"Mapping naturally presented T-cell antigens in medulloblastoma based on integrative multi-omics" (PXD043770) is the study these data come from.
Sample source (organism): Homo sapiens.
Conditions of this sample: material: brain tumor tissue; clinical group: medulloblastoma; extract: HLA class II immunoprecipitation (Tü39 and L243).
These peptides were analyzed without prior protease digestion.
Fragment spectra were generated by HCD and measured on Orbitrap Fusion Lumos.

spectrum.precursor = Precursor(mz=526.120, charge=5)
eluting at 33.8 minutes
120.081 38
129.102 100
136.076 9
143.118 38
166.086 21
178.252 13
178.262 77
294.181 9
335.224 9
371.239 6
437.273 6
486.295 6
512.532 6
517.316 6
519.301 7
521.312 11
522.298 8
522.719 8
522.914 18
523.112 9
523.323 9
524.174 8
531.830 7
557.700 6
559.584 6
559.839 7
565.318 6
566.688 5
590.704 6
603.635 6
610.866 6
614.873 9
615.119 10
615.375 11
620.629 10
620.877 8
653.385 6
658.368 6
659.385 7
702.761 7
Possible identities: {"GLKNKKGAKQQKFIKAVTHQVKF": "very likely"}
Elemental formula: C121H204N36O29 | Calculated monoisotopic mass: 2625.5595 Da | Matched intensity: 39% | From protein: Zinc finger CCCH domain-containing protein 15 (ZC3H15, Q8WU90) | Protein positions: 30-52 | Order not shown by the fragments: G1-K6, G7-K12, I14-K15, A16-T18, Q20-V21
Fragment ions: [(120.081, "imm(F)"), (143.118, "a2"), (166.086, "y1"), (522.914, "prec-NH3^5 iso1"), (521.312, "y4"), (335.224, "b6++"), (294.181, "y2"), (523.112, "prec-NH3^5 iso2"), (522.719, "prec-NH3^5"), (702.761, "b19+++"), (659.385, "y11++"), (517.316, "internal-QKFI"), (658.368, "y5"), (486.295, "b13+++"), (437.273, "b12+++"), (653.385, "y17+++"), (371.239, "internal-KNK"), (566.688, "b15+++")]